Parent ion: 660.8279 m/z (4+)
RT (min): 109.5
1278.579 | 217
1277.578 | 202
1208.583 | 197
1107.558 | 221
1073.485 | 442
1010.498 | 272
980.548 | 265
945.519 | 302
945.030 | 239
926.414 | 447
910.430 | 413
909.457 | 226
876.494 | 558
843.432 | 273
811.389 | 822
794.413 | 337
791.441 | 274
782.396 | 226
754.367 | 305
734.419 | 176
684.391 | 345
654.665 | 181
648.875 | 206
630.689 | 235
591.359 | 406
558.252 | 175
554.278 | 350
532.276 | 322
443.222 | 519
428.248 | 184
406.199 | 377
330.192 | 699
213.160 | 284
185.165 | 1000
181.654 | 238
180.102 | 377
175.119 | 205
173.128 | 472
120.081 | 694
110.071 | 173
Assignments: 175.119 -> y1 +R; 443.222 -> y3 +HM; 558.252 -> y4 +D; 754.367 -> y6 +PV; 811.389 -> y7 +G; 406.199 -> y7 2+; 926.414 -> y8 +D; 1073.485 -> y9 +F; 1277.578 -> y11 +GF; 213.160 -> b2 +IV; 185.165 -> a2; 110.071 -> Imm-H; 120.081 -> Imm-F; 1278.579 -> y11 isotope
ID: IVTVDLHTDQIQGFFDGPVDHMR, 90%
Mods: none
Calculated monoisotopic mass: 2639.2802 Da
Mass error: +0.9 ppm
Matched intensity: 42%
Bonds covered: 9 of 22
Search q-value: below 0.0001
Protein: Ribose-phosphate pyrophosphokinase (prs, P9WKE3)
Species: Mycobacterium tuberculosis
Measured neutral mass: 2639.282 Da
Order not shown by the fragments: I1-V2, T3-Q12, G13-F14, P18-V19, H21-M22

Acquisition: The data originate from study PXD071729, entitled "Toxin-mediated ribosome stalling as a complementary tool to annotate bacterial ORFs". This sample is of Mycobacterium tuberculosis H37Rv origin. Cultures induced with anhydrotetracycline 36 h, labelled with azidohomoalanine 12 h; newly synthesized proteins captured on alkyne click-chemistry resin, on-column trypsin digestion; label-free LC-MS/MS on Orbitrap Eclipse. For digestion, trypsin was used. The mass spectrometer was Orbitrap Eclipse.